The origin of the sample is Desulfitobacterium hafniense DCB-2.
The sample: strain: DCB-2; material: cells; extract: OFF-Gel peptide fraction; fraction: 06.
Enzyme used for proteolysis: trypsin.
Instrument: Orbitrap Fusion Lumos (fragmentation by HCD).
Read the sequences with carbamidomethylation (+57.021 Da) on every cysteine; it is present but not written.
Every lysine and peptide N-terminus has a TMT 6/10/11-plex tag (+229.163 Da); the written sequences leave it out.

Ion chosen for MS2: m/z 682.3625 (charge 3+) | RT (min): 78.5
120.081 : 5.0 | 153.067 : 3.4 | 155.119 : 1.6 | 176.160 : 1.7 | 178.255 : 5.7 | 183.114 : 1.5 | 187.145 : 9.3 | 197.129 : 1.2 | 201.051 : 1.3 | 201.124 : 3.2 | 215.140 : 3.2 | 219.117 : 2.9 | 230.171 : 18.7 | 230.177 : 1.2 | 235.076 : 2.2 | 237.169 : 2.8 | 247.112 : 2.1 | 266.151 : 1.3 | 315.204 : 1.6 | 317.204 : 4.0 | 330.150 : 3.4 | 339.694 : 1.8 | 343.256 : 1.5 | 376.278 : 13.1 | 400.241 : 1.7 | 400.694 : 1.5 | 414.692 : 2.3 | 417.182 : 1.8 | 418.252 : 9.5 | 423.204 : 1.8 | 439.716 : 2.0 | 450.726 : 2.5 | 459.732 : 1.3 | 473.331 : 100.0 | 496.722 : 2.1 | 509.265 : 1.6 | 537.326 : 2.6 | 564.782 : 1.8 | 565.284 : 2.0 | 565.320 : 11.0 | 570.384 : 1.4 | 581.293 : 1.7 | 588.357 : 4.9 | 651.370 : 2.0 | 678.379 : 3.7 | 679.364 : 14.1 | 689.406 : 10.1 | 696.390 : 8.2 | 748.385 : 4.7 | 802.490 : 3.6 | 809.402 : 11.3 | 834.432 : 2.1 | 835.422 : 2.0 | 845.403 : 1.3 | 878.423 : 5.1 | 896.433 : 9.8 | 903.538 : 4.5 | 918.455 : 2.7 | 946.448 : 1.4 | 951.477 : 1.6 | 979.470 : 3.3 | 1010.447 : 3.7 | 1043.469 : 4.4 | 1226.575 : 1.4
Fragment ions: y1 = 376.278, y2 = 473.331, y2^2+ = 237.169, y3 = 588.357, y4 = 689.406, y5 = 802.490, y6 = 903.538, b1 = 317.204, b2 = 418.252, b3 = 565.320, b4 = 679.364, b7 = 1043.469, b2-H2O = 400.241, a3 = 537.326, a4 = 651.370, VT-H2O internal = 183.114, TI-CO internal = 187.145, TI-H2O internal = 197.129, VT internal = 201.124, TI internal = 215.140, imm. F = 120.081, whole tag = 230.171
Top candidate: STFNNSM(diox)VTITDPK (very likely)
Modified residues: dioxidation on M7; Elemental formula: C82[13C]8H147N19[15N]2O30S; Cleavages seen: 11 of 13; Protein match: Small ribosomal subunit protein uS11 (rpsK, B8G1Z2); Neutral mass: 2044.066 Da; Residues whose order the peaks leave open: N5-M7